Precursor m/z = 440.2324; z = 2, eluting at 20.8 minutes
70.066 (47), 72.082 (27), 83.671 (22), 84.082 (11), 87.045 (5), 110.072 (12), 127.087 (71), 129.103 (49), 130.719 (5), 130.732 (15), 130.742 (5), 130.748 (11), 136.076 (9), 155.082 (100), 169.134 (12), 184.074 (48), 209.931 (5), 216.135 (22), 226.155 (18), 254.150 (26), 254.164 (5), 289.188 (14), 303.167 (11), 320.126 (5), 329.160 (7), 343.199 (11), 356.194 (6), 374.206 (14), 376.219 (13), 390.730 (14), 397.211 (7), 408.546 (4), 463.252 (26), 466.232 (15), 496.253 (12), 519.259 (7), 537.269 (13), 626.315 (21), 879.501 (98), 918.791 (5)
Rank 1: GPVYSSKAA
Confidence in the match: near certain, 99%
Elemental formula: C39H62N10O13
Calculated mass: 878.4498 Da
Precursor error: +0.5 ppm
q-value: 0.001
Taxon: Homo sapiens
Order not fixed by the main ion series: G1-P2, K7-A9
Assigned peaks:
70.066 47 immonium P
72.082 27 immonium V
83.671 22 none
84.082 11 immonium K-17
87.045 5 none
110.072 12 none
127.087 71 a_2
129.103 49 none
130.719 5 none
130.732 15 none
130.742 5 none
130.748 11 none
136.076 9 immonium Y
155.082 100 b_2
169.134 12 none
184.074 48 none
209.931 5 none
216.135 22 int(SK)
226.155 18 a_3
254.150 26 b_3
254.164 5 none
289.188 14 y_3
303.167 11 int(SSK)
320.126 5 none
329.160 7 none
343.199 11 none
356.194 6 none
374.206 14 int(SSKA)
376.219 13 y_4
390.730 14 none
397.211 7 none
408.546 4 none
463.252 26 y_5
466.232 15 int(YSSK)
496.253 12 none
519.259 7 none
537.269 13 none
626.315 21 y_6
879.501 98 none
918.791 5 none

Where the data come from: Organism(s): Homo sapiens. Sample details: material: ovarian tumor tissue; clinical group: high-grade serous ovarian carcinoma; extract: MHC class I immunoprecipitated peptides (W6/32). Protease treatment was omitted before the peptides were measured. Acquired on Q Exactive HF.